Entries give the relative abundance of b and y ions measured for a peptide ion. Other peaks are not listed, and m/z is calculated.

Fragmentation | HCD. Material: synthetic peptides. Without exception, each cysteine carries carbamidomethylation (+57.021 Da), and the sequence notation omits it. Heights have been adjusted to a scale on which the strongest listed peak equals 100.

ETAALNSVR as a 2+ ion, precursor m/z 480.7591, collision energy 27
[175.119,10] "y1"
[231.098,12] "b2"
[274.187,5] "y2"
[294.677,6] "y5++"
[302.135,7] "b3"
[330.195,4] "y6++"
[361.219,23] "y3"
[365.714,4] "y7++"
[373.172,4] "b4"
[416.238,2] "y8++"
[475.262,100] "y4"
[588.346,93] "y5"
[659.383,56] "y6"
[730.421,63] "y7"
[831.468,4] "y8"

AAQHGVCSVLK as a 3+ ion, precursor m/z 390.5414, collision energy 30
[143.081,26] "b2"
[147.113,60] "y1"
[260.197,50] "y2"
[271.140,2] "b3"
[282.648,1] "b6++"
[303.668,3] "y5++"
[359.265,10] "y3"
[408.199,2] "b4"
[446.297,26] "y4"
[450.242,100] "y8++"
[465.220,9] "b5"
[514.271,3] "y9++"
[549.790,34] "y10++"
[564.289,13] "b6"
[606.328,38] "y5"
[705.396,9] "y6"
[724.320,3] "b7"
[762.418,65] "y7"
[811.352,5] "b8"
[899.477,29] "y8"
[910.420,1] "b9"

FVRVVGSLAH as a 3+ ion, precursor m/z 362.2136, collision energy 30
[156.077,100] "y1"
[202.126,5] "b3++"
[214.119,2] "y4++"
[227.114,32] "y2"
[247.144,3] "b2"
[251.660,4] "b4++"
[340.198,7] "y3"
[403.245,36] "b3"
[419.748,11] "y8++"
[427.230,5] "y4"
[469.283,21] "y9++"
[484.251,19] "y5"
[502.314,25] "b4"
[583.320,2] "y6"
[601.382,2] "b5"
[658.404,4] "b6"
[745.436,3] "b7"

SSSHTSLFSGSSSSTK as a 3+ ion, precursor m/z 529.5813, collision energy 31
[147.113,4] "y1"
[175.071,4] "b2"
[248.160,6] "y2"
[294.125,1] "b6++"
[298.648,2] "y6++"
[335.193,8] "y3"
[350.667,2] "b7++"
[370.675,6] "y8++"
[399.162,5] "b4"
[422.225,14] "y4"
[424.201,2] "b8++"
[444.209,4] "y9++"
[467.717,4] "b9++"
[500.210,9] "b5"
[509.257,25] "y5"
[587.242,18] "b6"
[596.289,35] "y6"
[653.310,75] "y7"
[700.326,48] "b7"
[740.342,100] "y8"
[847.394,16] "b8"
[887.411,13] "y9"

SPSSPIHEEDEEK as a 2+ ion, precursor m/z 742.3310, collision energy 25
[147.113,24] "y1"
[185.092,29] "b2"
[272.124,12] "b3"
[276.155,40] "y2"
[359.156,29] "b4"
[405.198,26] "y3"
[456.209,4] "b5"
[458.188,3] "y7++"
[514.730,1] "y8++"
[520.225,13] "y4"
[540.236,2] "b10++"
[563.257,34] "y9++"
[569.293,16] "b6"
[604.757,5] "b11++"
[606.773,52] "y10++"
[649.268,14] "y5"
[650.289,94] "y11++"
[669.278,8] "b12++"
[698.815,54] "y12++"
[706.352,15] "b7"
[778.310,22] "y6"
[835.394,11] "b8"
[915.369,39] "y7"
[964.437,8] "b9"
[1028.453,9] "y8"
[1079.464,25] "b10"
[1125.506,100] "y9"
[1208.507,30] "b11"
[1212.538,21] "y10"
[1299.570,26] "y11"
[1337.549,25] "b12"

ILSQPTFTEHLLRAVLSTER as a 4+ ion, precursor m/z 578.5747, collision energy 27
[175.119,2] "y1"
[227.175,23] "b2"
[314.207,3] "b3"
[442.266,1] "b4"
[492.241,1] "y4"
[508.955,2] "y13+++"
[522.812,2] "y9++"
[557.977,2] "y14+++"
[591.660,2] "y15+++"
[605.325,2] "y5"
[624.011,100] "y16+++"
[647.883,5] "y11++"
[666.697,2] "y17+++"
[695.708,20] "y18+++"
[712.404,3] "y12++"
[733.402,8] "y19+++"
[762.928,7] "y13++"
[836.462,11] "y14++"
[886.986,7] "y15++"
[888.483,1] "b8"
[935.513,78] "y16++"

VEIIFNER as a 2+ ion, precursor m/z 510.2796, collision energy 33
[175.119,12] "y1"
[229.118,84] "b2"
[304.162,3] "y2"
[339.682,2] "y5++"
[342.202,14] "b3"
[418.204,12] "y3"
[565.273,77] "y4"
[678.357,79] "y5"
[791.441,100] "y6"
[920.484,26] "y7"

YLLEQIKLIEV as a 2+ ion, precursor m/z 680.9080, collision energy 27
[118.086,14] "y1"
[247.129,22] "y2"
[277.155,100] "b2"
[360.213,5] "y3"
[390.239,20] "b3"
[501.305,11] "b8++"
[519.281,13] "b4"
[542.834,4] "y9++"
[601.392,30] "y5"
[647.340,16] "b5"
[714.476,19] "y6"
[760.424,26] "b6"
[842.535,25] "y7"
[888.519,15] "b7"
[971.577,42] "y8"
[1001.603,66] "b8"
[1084.661,62] "y9"
[1114.687,60] "b9"
[1197.745,4] "y10"
[1243.730,15] "b10"